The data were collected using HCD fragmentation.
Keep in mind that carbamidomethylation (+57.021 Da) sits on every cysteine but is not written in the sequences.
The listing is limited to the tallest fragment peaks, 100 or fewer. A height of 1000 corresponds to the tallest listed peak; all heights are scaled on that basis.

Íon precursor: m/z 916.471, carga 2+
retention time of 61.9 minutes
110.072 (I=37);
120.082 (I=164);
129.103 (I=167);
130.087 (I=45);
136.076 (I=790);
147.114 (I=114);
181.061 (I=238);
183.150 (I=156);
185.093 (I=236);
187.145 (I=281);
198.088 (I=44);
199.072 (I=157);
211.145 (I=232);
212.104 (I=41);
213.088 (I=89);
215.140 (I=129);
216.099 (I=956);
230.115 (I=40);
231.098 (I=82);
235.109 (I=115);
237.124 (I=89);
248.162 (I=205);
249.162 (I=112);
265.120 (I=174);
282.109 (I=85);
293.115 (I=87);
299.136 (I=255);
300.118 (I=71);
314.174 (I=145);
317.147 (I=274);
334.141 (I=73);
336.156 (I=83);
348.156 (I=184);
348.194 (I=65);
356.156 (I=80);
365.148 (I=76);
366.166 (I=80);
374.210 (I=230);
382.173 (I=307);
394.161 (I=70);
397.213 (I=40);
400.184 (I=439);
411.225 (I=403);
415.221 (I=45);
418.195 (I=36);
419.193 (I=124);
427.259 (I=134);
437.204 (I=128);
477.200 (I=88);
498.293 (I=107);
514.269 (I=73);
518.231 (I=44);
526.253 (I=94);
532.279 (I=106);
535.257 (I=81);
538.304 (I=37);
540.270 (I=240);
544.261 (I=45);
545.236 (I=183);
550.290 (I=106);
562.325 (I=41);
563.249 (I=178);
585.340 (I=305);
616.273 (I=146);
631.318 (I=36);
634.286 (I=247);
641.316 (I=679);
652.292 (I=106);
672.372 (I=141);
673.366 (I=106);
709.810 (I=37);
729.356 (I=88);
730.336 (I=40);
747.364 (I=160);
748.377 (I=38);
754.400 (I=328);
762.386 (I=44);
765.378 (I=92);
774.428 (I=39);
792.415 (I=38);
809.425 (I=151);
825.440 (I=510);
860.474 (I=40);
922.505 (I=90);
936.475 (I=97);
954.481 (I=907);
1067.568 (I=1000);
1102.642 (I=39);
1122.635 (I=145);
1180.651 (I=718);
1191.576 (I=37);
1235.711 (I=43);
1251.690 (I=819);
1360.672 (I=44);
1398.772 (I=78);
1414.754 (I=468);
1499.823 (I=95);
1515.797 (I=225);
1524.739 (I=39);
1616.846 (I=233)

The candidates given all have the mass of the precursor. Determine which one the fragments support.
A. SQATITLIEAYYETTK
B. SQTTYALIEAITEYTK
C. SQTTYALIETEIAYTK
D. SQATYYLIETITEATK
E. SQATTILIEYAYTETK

Option B.

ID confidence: confident
Annotation:
129.103 y1-H2O
130.087 y1-NH3
136.076 imm. Y
147.114 y1
187.145 internal-IT-CO
198.088 b2-H2O
199.072 b2-NH3
212.104 internal-QT-H2O
213.088 internal-TE-H2O
215.140 internal-IT
216.099 b2
230.115 internal-QT
231.098 internal-TE
235.109 internal-YA
237.124 internal-TY-CO
248.162 y2
265.120 internal-TY
293.115 internal-EY
299.136 b3-H2O
300.118 b3-NH3
314.174 internal-IEA
317.147 b3
336.156 internal-TYA
348.156 internal-TTY-H2O
348.194 internal-YAL
366.166 internal-TTY
394.161 internal-TEY
400.184 b4-H2O
411.225 y3
415.221 internal-EAIT
418.195 b4
427.259 internal-ALIE
437.204 internal-TTYA
540.270 y4
563.249 b5-H2O
634.286 b6-H2O
641.316 y5
652.292 b6
747.364 b7-H2O
754.400 y6
765.378 b7
825.440 y7
936.475 y8-H2O
954.481 y8
1067.568 y9
1180.651 y10
1251.690 y11
1414.754 y12
1515.797 y13
1616.846 y14